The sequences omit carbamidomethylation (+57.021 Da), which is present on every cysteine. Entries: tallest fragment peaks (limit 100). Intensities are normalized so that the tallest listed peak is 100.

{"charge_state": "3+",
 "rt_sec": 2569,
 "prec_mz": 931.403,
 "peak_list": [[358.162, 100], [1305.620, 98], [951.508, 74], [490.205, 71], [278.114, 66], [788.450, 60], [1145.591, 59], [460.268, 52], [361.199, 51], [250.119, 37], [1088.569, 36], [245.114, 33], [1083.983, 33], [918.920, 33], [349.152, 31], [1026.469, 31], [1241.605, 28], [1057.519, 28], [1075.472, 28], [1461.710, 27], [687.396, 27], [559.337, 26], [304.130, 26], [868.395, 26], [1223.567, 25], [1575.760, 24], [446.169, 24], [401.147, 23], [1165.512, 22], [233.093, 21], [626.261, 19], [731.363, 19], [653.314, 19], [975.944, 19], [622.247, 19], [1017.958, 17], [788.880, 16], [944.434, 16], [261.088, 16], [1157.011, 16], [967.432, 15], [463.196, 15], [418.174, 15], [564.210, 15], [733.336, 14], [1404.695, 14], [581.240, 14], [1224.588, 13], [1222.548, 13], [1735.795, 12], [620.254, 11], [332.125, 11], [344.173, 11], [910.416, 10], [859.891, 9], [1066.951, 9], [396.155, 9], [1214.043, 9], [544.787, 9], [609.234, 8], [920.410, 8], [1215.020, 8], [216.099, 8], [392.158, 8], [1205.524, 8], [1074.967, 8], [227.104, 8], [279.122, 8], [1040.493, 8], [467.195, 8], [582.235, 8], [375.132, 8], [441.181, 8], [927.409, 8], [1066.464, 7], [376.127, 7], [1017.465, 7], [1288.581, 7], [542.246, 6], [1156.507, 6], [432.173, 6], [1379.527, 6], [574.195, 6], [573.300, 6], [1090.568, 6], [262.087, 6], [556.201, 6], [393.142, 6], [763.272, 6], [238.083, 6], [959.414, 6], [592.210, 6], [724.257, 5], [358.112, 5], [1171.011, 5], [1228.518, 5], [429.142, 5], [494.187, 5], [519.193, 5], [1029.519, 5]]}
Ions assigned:
| m/z | ion |
|---|---|
| 361.199 | y(2)+ +WR |
| 460.268 | y(3)+ +V |
| 559.337 | y(4)+ +V |
| 687.396 | y(5)+ +Q |
| 788.450 | y(6)+ +T |
| 951.508 | y(7)+ +Y |
| 1088.569 | y(8)+ +H |
| 544.787 | y(8)++ |
| 1145.591 | y(9)+ +G |
| 573.300 | y(9)++ |
| 1305.620 | y(10)+ +C |
| 653.314 | y(10)++ |
| 1404.695 | y(11)+ +V |
| 1461.710 | y(12)+ +G |
| 731.363 | y(12)++ |
| 1575.760 | y(13)+ +N |
| 1735.795 | y(14)+ +C |
| 868.395 | y(14)++ |
| 918.920 | y(15)++ +T |
| 975.944 | y(16)++ +N |
| 1026.469 | y(17)++ +T |
| 1083.983 | y(18)++ +D |
| 1165.512 | y(19)++ +Y |
| 1222.548 | y(20)++ +N |
| 349.152 | b(3)+ +ANY |
| 463.196 | b(4)+ +N |
| 626.261 | b(5)+ +Y |
| 344.173 | y(2)-NH3+ |
| 1288.581 | y(10)-NH3+ |
| 859.891 | y(14)-NH3++ |
| 910.416 | y(15)-NH3++ |
| 967.432 | y(16)-NH3++ |
| 1017.465 | y(17)-H2O++ |
| 1017.958 | y(17)-NH3++ |
| 1074.967 | y(18)-H2O++ |
| 1075.472 | y(18)-NH3++ |
| 1156.507 | y(19)-H2O++ |
| 1157.011 | y(19)-NH3++ |
| 332.125 | b(3)-NH3+ |
| 446.169 | b(4)-NH3+ |
| 609.234 | b(5)-NH3+ |
| 724.257 | b(6)-NH3+ |
| 216.099 | internal TN |
| 250.119 | internal NY-CO |
| 262.087 | internal TC |
| 278.114 | internal NY |
| 376.127 | internal NTC |
| 392.158 | internal NYN |
| 393.142 | internal NYD |
| 432.173 | internal DTNT |
| 441.181 | internal YNY |
| 494.187 | internal NYDT |
Peptide: ANYNYDTNTCNGVCGHYTQVVWR, probability 0.99
Modifications: only the fixed ones | Calculated mass: 2791.1867 Da | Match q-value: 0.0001 | Observed mass: 2791.187 Da | Order not shown by the fragments: A1-Y3, W22-R23

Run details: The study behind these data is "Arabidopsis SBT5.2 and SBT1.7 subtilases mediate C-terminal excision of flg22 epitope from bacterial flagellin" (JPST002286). The sample: organism: Arabidopsis thaliana; strain: Columbia; material: submerged culture medium; genotype: wild type; medium: B5 liquid medium with 1% sucrose; extract: Lys-C/trypsin digest. For digestion, trypsin was used. The instrument in this experiment was Q Exactive; ions were fragmented by HCD.